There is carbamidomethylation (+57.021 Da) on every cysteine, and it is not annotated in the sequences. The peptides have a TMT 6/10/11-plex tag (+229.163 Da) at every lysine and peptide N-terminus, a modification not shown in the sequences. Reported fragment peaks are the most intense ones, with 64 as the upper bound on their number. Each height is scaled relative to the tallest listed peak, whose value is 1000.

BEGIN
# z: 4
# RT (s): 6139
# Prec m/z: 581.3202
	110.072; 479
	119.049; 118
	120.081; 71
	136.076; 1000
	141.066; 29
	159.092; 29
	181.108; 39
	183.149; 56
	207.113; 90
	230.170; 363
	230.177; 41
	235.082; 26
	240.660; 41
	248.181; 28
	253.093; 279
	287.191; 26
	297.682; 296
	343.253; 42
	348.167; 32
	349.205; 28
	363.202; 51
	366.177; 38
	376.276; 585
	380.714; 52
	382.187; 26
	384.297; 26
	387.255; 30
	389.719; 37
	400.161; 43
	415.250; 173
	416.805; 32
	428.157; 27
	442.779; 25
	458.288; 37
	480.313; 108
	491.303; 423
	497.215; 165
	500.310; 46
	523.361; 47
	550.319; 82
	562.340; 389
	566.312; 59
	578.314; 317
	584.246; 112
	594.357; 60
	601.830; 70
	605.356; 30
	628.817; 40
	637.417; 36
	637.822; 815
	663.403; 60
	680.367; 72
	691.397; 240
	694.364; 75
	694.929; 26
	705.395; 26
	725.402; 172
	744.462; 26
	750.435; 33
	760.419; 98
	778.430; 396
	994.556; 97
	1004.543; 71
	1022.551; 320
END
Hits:
- GQYISPFHDIPIYADK - confident, 99%
Modified residues: only the fixed ones | Mass error: +2.4 ppm | Explained intensity: 79% | Bonds covered: 12 of 15 | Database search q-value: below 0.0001 | Protein: Inorganic pyrophosphatase (PPA1, Q15181) | Residues: 26-41 | Taxon: Homo sapiens
Annotation:
110.072 immonium H
120.081 immonium F
136.076 immonium Y
230.170 whole tag
253.093 internal-HD
287.191 b1
363.202 y4^2+
366.177 internal-HDI
376.276 y1
382.187 internal-PFH
387.255 a2
400.161 internal-FHD
415.250 b2
491.303 y2
497.215 internal-PFHD
550.319 a3
562.340 y3
578.314 b3
628.817 b9-H2O^2+
637.822 b9^2+
663.403 a4
691.397 b4
694.364 b10^2+
725.402 y4
750.435 a5
760.419 b5-H2O
778.430 b5
994.556 a7
1004.543 b7-H2O
1022.551 b7

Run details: organism=Homo sapiens. The sample: run type: fraction series; material: cells; fraction: 7. The sample was digested using trypsin. Instrument used: Q Exactive HF. Fragmentation used: HCD.